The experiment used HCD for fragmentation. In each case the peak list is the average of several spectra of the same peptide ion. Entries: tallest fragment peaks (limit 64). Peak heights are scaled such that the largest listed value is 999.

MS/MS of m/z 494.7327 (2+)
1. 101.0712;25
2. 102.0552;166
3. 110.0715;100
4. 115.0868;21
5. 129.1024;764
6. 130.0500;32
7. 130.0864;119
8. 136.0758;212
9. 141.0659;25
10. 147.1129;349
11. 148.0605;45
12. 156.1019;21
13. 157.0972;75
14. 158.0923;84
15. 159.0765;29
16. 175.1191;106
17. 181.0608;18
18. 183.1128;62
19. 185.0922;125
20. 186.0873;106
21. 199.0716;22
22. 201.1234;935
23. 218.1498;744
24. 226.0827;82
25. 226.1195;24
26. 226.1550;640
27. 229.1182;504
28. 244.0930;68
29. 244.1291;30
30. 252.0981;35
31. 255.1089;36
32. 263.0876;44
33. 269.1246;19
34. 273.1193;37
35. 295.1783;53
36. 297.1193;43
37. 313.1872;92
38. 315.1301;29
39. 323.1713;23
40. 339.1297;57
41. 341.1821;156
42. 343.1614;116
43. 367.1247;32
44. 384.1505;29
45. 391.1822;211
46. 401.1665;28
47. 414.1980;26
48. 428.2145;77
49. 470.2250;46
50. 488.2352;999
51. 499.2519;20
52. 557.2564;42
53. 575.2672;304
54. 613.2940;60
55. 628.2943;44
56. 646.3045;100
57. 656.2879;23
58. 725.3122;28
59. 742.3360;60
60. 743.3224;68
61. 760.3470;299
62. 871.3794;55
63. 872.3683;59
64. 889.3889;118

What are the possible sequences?
VENASPKDE (99%)

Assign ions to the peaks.
y1 at 148.06 | y2 at 263.09 | y3 at 391.18 | y4 at 488.24 | y5 at 575.27 | y6 at 646.30 | y7 at 760.35 | y8 at 889.39 | b2 at 229.12 | b3 at 343.16 | b4 at 414.20 | y1-H2O at 130.05 | y4-H2O at 470.23 | y5-H2O at 557.26 | y6-H2O at 628.29 | y7-H2O at 742.34 | y7-NH3 at 743.32 | y8-H2O at 871.38 | y8-NH3 at 872.37 | a2 at 201.12 | internal AS-H2O at 141.07 | internal SP-CO at 157.10 | internal NA-CO at 158.09 | internal AS at 159.08 | internal SP at 185.09 | internal NA at 186.09 | internal EN-H2O at 226.08 | internal PK at 226.16 | internal EN at 244.09 | internal KD at 244.13 | internal NAS-H2O at 255.11 | internal NAS at 273.12 | internal SPK-H2O at 295.18 | internal ENA-H2O at 297.12 | internal SPK at 313.19 | internal ENA at 315.13 | internal PKD at 341.18 | internal SPKD at 428.21 | imm E at 102.06

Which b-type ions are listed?
b2, b3 and b4.